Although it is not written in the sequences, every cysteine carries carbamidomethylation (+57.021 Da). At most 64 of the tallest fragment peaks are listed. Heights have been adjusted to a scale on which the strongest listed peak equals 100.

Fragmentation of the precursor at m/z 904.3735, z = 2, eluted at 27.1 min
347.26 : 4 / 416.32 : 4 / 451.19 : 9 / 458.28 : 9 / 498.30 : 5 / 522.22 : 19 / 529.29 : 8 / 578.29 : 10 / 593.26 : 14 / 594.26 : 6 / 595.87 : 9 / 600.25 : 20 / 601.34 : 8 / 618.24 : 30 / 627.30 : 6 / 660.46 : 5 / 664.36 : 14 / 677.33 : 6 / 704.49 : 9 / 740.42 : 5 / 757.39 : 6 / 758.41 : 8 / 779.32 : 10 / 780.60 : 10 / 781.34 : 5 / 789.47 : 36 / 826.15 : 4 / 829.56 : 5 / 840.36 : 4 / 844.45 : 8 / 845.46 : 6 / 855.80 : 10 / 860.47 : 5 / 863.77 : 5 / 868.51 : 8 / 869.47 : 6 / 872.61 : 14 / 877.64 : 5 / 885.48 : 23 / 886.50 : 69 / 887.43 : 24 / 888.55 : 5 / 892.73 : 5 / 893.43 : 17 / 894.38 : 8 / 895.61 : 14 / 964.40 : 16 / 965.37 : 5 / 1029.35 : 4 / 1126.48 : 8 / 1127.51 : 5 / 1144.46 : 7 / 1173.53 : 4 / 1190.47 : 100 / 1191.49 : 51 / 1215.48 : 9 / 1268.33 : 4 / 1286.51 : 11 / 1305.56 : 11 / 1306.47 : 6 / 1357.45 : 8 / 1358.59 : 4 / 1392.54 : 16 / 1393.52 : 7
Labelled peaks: b4 (416.32); y3 (451.19); y4 (522.22); y5 (593.26); y5 isotope (594.26); y11++ (595.87); b6-H2O (600.25); b6 (618.24); y6 (664.36); y7 (779.32); y15++ (789.47); b8 (844.45); b8 isotope (845.46); y8 (893.43); y8 isotope (894.38); parent-H2O++ (895.61); y9 (964.40); y9 isotope (965.37); b10 (1029.35); b11-H2O (1126.48); b11 (1144.46); y11-NH3 (1173.53); y11 (1190.47); y11 isotope (1191.49); b12 (1215.48); b13 (1286.51); y12 (1305.56); y12 isotope (1306.47); b14 (1357.45); b14 isotope (1358.59); y13 (1392.54); y13 isotope (1393.52)
Best match: TEGQSDPEANDAAAEM(+15.99)R (firm, 99%)
Modifications: oxidation on M16 | Chemical formula: C69H110N22O33S | Precursor mass error: -0.1 ppm | Matched intensity: 62% | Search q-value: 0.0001 | Precursor neutral mass: 1806.732 Da | Residues the ladder does not order: T1-E2, G3-Q4, P7-E8, E15-R17

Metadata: Species of origin: Magallana gigas. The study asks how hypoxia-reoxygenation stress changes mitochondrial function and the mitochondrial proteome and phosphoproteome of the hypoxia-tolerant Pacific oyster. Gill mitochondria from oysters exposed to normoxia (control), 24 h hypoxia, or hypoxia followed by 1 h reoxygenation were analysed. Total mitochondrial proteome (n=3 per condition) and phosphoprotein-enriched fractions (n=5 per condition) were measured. Sample details: material: gill mitochondria; extract: phosphoprotein-enriched mitochondrial proteins. The digesting enzyme was trypsin. Ion dissociation was performed by CID. Expect fragment mass errors of up to 0.5 m/z.